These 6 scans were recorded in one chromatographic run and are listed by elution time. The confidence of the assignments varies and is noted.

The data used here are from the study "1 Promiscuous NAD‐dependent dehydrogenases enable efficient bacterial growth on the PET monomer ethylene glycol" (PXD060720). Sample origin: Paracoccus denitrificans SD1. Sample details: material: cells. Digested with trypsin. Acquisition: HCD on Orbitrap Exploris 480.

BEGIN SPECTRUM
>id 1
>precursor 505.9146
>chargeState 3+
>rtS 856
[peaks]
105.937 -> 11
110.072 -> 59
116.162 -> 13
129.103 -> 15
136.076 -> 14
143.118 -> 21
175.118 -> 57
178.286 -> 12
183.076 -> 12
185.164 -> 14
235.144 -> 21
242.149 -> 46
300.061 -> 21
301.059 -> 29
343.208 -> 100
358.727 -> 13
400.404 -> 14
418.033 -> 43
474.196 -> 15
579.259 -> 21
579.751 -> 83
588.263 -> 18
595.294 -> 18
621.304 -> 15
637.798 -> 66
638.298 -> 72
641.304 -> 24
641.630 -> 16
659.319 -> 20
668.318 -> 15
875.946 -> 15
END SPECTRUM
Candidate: AGIVQDEAHHDPAR
ID confidence: 90%
Alternative assignments: none close
Chemical formula: C63H98N22O22 | Bonds covered: 5 of 13 | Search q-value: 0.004 | Neutral mass: 1514.722 Da
Interpreted peaks:
110.072: imm(H)
175.118: y1
242.149: b3
343.208: y3
579.259: y10-H2O²⁺
579.751: y10-NH3²⁺
588.263: y10²⁺
595.294: y5
637.798: y11²⁺
638.298: y11²⁺ isotope

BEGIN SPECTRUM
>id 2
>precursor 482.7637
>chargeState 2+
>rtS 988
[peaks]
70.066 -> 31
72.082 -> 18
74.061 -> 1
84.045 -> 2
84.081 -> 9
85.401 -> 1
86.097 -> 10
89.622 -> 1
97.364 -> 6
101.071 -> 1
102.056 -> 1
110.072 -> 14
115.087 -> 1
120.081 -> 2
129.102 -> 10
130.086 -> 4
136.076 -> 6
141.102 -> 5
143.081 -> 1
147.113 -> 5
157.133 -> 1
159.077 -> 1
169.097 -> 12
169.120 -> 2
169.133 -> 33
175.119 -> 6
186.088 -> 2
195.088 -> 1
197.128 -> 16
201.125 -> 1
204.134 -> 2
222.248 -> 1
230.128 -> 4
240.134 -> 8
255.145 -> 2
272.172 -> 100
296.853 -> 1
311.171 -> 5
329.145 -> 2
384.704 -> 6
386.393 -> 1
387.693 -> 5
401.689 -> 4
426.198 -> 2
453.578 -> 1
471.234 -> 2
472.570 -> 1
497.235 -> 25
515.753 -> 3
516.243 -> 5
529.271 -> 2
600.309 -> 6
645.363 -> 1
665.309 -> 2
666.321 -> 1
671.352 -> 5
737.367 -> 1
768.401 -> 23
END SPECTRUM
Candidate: PVPAAAADPR
ID confidence: 99%
Alternative assignments: none close
Chemical formula: C42H69N13O13 | Bonds covered: 6 of 9 | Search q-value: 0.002 | Neutral mass: 963.513 Da
Interpreted peaks:
70.066: imm(P)
72.082: imm(V)
115.087: int AA-CO
141.102: int PA-CO
143.081: int AA
169.097: int PA
169.133: a2
175.119: y1
197.128: b2
240.134: int PAA
255.145: y2-NH3
272.172: y2
311.171: int PAAA
329.145: int AAAD
384.704: y8²⁺
497.235: int PAAAAD
529.271: y5
600.309: y6
671.352: y7
768.401: y8

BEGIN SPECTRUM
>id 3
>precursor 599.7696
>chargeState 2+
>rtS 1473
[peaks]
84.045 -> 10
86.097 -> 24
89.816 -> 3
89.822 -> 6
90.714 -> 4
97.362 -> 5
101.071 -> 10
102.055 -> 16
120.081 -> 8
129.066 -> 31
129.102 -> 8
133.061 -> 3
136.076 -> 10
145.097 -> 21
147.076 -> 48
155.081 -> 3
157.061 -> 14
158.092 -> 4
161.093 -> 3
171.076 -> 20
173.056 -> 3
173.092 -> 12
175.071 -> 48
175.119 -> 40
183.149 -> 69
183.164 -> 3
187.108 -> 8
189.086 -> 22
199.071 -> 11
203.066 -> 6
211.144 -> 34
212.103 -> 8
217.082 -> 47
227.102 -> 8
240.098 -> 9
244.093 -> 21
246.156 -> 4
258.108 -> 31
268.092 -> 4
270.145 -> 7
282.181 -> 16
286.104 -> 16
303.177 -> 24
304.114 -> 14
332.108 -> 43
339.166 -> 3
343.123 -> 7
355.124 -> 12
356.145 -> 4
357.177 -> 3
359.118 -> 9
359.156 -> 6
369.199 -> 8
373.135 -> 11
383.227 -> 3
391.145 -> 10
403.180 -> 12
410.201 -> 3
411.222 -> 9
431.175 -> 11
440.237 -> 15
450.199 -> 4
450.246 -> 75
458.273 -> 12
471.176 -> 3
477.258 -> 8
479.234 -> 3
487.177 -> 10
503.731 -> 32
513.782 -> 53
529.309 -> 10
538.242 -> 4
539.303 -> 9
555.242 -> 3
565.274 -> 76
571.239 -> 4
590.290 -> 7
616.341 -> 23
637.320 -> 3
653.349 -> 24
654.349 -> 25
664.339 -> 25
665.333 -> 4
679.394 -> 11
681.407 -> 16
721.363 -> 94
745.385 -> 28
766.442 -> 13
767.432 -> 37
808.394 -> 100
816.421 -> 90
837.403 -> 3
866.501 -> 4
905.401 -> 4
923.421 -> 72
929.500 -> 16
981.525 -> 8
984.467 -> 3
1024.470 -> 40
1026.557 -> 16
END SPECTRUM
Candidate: SSTDSGVDFGAR
ID confidence: 99%
Alternative assignments: none close
Chemical formula: C48H75N15O21 | Bonds covered: 10 of 11 | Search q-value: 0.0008 | Neutral mass: 1197.525 Da
Interpreted peaks:
101.071: int GA-CO
120.081: imm(F)
129.066: int GA
147.076: a2
157.061: b2-H2O
158.092: y1-NH3
161.093: int ST-CO
171.076: int ST-H2O
175.071: b2
175.119: y1
189.086: int ST
199.071: int TD-H2O
203.066: int DS
217.082: int TD
246.156: y2
258.108: b3-H2O
286.104: int STD-H2O
303.177: y3
304.114: int STD
359.156: int DSGV
373.135: b4-H2O
391.145: b4
450.246: y4
503.731: y10-H2O²⁺
565.274: y5
664.339: y6
721.363: y7
808.394: y8
923.421: y9
1024.470: y10

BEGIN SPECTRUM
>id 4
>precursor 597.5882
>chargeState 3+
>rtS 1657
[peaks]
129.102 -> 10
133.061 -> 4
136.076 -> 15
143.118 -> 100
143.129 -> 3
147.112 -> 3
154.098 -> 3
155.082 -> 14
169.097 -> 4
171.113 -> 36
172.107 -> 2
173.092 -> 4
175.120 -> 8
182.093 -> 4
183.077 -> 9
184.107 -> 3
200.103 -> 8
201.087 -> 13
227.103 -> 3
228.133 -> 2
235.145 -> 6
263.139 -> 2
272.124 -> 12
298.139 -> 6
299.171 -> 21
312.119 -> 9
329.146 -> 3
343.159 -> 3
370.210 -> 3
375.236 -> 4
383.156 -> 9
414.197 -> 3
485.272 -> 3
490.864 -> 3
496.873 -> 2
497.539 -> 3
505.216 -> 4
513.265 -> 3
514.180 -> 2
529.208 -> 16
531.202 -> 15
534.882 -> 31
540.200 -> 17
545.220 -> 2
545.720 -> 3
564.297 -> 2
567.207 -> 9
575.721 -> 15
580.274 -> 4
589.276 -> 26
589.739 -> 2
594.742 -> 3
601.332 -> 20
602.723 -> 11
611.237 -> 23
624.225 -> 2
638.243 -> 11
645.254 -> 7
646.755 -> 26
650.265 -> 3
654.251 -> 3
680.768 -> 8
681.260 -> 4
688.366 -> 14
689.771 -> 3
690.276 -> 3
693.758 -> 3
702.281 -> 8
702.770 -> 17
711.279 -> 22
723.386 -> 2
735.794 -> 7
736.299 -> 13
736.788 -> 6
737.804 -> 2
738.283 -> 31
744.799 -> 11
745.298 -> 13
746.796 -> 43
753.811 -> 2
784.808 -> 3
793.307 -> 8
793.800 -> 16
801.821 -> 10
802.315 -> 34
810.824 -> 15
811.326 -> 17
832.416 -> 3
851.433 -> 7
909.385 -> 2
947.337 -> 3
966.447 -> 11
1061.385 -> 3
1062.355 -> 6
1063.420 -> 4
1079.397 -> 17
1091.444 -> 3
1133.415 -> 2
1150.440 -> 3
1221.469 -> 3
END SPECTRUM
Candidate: AVQAEAAAPAEAAAPEGDN with a calcium ion in place of two protons (+37.947 Da) (unlocalised)
ID confidence: 40%
Alternative assignments: none close
Neutral mass: 1789.743 Da
Interpreted peaks:
133.061: y1
143.118: a2
171.113: b2
272.124: int AEA
298.139: int APE
299.171: b3
329.146: int QAE
343.159: int AEAA
370.210: b4
514.180: y5-NH3
531.202: y5
1061.385: y11-H2O
1079.397: y11
1133.415: y12-NH3
1150.440: y12
1221.469: y13

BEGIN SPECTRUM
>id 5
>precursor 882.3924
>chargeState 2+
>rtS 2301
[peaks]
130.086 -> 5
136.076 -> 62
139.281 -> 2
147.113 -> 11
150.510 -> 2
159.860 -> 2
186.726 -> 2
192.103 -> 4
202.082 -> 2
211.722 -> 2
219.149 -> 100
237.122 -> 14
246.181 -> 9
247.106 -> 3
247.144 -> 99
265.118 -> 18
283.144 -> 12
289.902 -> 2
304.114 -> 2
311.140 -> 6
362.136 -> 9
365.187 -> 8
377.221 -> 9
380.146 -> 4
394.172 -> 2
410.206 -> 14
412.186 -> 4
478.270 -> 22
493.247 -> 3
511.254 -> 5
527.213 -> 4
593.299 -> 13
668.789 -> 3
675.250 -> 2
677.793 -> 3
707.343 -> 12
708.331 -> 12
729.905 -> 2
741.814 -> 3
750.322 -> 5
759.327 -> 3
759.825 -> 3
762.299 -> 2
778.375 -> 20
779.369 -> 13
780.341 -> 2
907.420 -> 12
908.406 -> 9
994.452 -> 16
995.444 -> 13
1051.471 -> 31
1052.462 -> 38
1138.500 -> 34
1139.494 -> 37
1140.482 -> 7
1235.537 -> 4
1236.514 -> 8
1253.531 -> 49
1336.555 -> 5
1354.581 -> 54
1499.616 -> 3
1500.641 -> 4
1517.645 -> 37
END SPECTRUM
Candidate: VFYTN(+0.98)SGSEANDTMVK
ID confidence: 85%
Alternative assignments: VFYTNSGSEAN(+0.98)DTMVK (confidence 5%)
Chemical formula: C75H114N18O29S | Bonds covered: 14 of 15 | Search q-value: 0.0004 | Neutral mass: 1762.770 Da
Interpreted peaks for the first candidate:
130.086: y1-NH3
136.076: imm(Y)
147.113: y1
219.149: a2
237.122: int YT-CO
246.181: y2
247.106: int YT-H2O
247.144: b2
265.118: int YT
283.144: int FY-CO
304.114: int TN(+0.98)S
311.140: int FY
362.136: int YTN(+0.98)-H2O
377.221: y3
380.146: int YTN(+0.98)
410.206: b3
412.186: int FYT
478.270: y4
493.247: b4-H2O
511.254: b4
527.213: int FYTN(+0.98)
593.299: y5
668.789: y13-H2O²⁺
677.793: y13²⁺
707.343: y6
750.322: y14-H2O²⁺
759.327: y14²⁺
759.825: y14²⁺ isotope
778.375: y7
907.420: y8
994.452: y9
1051.471: y10
1138.500: y11
1139.494: y11 isotope
1236.514: y12-NH3
1253.531: y12
1336.555: y13-H2O
1354.581: y13
1499.616: y14-H2O
1517.645: y14

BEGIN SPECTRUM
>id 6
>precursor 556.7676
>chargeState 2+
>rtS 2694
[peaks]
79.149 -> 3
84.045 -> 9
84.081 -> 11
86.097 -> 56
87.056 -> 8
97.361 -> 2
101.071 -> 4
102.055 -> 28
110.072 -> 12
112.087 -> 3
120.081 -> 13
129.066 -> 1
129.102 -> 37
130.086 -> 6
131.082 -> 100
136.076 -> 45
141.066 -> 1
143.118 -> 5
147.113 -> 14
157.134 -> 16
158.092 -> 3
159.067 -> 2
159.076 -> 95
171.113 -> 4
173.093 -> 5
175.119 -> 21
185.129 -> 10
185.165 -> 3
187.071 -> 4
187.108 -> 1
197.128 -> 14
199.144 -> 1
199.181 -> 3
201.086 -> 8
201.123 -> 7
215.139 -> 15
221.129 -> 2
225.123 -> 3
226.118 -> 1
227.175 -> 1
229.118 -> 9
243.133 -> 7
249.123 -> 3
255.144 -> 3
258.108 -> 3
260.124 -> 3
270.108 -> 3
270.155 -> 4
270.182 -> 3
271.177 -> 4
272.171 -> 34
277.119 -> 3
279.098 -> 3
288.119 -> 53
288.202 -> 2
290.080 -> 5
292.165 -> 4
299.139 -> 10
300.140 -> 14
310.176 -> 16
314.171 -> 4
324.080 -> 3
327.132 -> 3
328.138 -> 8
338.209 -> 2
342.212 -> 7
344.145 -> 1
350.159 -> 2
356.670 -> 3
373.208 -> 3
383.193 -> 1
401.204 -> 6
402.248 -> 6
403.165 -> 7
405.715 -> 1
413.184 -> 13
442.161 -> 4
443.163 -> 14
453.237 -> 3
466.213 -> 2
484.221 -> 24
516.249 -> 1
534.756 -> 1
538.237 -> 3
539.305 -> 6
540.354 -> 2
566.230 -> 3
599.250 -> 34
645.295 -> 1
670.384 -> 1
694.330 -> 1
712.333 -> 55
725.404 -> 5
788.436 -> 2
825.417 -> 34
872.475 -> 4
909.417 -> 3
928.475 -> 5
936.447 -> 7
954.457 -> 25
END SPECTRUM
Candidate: SAEILDACYK
ID confidence: 90%
Alternative assignments: none close
Neutral mass: 1111.521 Da
Interpreted peaks:
84.045: imm(E-H2O)
84.081: imm(K-NH3)
86.097: imm(L/I)
102.055: imm(E)
129.102: y1-H2O
130.086: y1-NH3
131.082: a2
136.076: imm(Y)
141.066: b2-H2O
147.113: y1
159.076: b2
173.093: int AE-CO
187.071: int DA
199.181: int IL-CO
201.086: int AE
201.123: int LD-CO
215.139: int EI-CO
225.123: int EI-H2O
227.175: int IL
229.118: int LD
243.133: int EI
260.124: a3
270.108: b3-H2O
288.119: b3
290.080: int DAC
292.165: y2-H2O
310.176: y2
314.171: int AEI
356.670: y6²⁺
373.208: a4
383.193: b4-H2O
401.204: b4
403.165: int LDAC
413.184: y3
466.213: y4-H2O
484.221: y4
599.250: y5
712.333: y6
825.417: y7
936.447: y8-H2O
954.457: y8